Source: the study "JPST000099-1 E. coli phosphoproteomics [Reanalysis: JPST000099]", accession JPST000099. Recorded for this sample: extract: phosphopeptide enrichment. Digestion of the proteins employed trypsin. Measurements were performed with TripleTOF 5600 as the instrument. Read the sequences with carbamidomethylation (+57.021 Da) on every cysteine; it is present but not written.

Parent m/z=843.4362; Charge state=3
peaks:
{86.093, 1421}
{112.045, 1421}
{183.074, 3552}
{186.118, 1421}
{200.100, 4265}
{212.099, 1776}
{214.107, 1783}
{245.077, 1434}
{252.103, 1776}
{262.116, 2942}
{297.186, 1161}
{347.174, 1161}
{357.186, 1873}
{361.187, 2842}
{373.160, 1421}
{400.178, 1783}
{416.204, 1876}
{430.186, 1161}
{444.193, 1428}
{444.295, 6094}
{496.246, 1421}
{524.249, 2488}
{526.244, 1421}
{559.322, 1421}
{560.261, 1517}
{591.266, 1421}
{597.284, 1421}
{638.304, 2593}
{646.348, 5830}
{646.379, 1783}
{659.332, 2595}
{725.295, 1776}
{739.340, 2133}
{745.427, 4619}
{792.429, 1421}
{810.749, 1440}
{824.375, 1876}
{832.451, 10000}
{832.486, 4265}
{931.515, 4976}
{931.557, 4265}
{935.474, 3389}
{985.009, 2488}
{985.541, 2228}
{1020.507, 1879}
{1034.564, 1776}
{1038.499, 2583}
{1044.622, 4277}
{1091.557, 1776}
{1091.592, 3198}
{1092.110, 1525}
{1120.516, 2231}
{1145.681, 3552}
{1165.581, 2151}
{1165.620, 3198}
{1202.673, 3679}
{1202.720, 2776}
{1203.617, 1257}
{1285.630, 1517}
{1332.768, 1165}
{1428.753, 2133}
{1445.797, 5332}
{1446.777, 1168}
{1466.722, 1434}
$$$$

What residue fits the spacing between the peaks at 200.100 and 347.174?
The gap comes to 147.074. The residue that fits is phenylalanine (F), residue mass 147.068.

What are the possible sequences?
AQFNVVSEAHNEGTIVSVSDGVIR - 99%

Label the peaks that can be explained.
183.074 [b2-NH3]; 200.100 [b2]; 347.174 [b3]; 361.187 [int FNV]; 444.193 [b4-NH3]; 444.295 [y4]; 559.322 [y5]; 646.348 [y6]; 745.427 [y7]; 832.451 [y8]; 931.515 [y9]; 935.474 [y18++]; 985.009 [y19++]; 1044.622 [y10]; 1091.557 [y21++]; 1202.673 [y12]; 1428.753 [y14-NH3]

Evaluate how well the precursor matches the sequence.
Referenced to the computed m/z of 843.4295, the error is +7.9 ppm.

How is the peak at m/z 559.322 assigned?
The peak at m/z 559.322 comes from y5, that is, the last 5 residues (DGVIR), charge 1+.

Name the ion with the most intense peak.
Peak at m/z 832.451, assigned y8: the last 8 residues (SVSDGVIR), charge 1+.